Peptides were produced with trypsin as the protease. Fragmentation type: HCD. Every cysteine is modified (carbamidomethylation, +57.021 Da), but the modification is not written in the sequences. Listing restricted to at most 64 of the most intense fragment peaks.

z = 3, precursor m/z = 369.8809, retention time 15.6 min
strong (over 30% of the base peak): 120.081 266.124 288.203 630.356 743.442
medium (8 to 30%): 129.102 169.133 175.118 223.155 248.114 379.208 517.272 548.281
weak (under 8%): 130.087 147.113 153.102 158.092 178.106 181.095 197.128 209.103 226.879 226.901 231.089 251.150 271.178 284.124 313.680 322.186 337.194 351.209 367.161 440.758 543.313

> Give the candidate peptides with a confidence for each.
VGAHIINDIR (0.99)

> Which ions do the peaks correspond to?
- 175.118: y1
- 288.203: y2
- 517.272: y4
- 630.356: y5
- 743.442: y6
- 440.758: y7²⁺
- 158.092: y1-NH3
- 271.178: y2-NH3
- 129.102: a2
- 209.103: AH internal
- 223.155: HI-CO internal
- 251.150: HI internal
- 266.124: GAH internal
- 322.186: AHI internal
- 379.208: GAHI internal

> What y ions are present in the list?
y1, y2, y4, y5, y6 and y7.

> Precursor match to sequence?
Since the calculated m/z is 369.8805, the error works out to +1.1 ppm.